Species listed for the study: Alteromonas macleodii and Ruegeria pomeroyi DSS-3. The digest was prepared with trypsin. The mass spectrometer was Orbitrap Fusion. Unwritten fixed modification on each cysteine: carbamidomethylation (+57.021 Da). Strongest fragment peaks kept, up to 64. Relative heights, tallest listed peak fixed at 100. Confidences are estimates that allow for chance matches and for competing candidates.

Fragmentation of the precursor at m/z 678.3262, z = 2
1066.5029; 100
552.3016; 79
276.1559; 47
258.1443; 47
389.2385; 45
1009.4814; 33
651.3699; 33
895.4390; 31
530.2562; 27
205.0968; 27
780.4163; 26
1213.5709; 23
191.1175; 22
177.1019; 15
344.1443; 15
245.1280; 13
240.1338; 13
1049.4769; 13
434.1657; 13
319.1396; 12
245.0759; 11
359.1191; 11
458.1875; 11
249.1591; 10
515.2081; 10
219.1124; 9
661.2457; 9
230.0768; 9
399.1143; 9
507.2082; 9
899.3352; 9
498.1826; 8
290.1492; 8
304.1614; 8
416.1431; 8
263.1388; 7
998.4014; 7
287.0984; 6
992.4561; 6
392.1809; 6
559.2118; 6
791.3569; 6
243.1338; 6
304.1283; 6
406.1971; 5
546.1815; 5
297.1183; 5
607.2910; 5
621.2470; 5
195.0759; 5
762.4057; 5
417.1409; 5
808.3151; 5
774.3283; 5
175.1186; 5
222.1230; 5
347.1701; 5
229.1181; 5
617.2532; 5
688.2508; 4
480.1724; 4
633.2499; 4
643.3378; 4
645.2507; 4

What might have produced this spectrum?
#1 AAFGNDEVYIEK 0.99

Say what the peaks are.
- 177.1019: internal-FG-CO
- 191.1175: internal-AF-CO
- 205.0968: internal-FG
- 219.1124: internal-AF
- 229.1181: internal-EV
- 230.0768: internal-ND
- 243.1338: internal-IE
- 245.0759: internal-DE
- 258.1443: y_2-H2O
- 263.1388: internal-VY
- 276.1559: y_2
- 287.0984: internal-GND
- 290.1492: b_3
- 319.1396: internal-FGN
- 344.1443: internal-DEV
- 347.1701: b_4
- 359.1191: internal-NDE
- 389.2385: y_3
- 392.1809: internal-EVY
- 406.1971: internal-YIE
- 416.1431: internal-GNDE
- 434.1657: internal-FGND
- 458.1875: internal-NDEV
- 507.2082: internal-DEVY
- 552.3016: y_4
- 559.2118: b_6-NH3
- 607.2910: y_10++
- 651.3699: y_5
- 688.2508: b_7-NH3
- 762.4057: y_6-H2O
- 780.4163: y_6
- 895.4390: y_7
- 992.4561: y_8-NH3
- 1009.4814: y_8
- 1049.4769: y_9-NH3
- 1066.5029: y_9
- 1213.5709: y_10
Likely co-fragmented peptide: TDETHDEAVFNQIPEER/3 at m/z 677.31, with y_1 175.1186, y_2 304.1614, y_4 530.2562, y_5 643.3378, b_8 899.3352, b_9 998.4014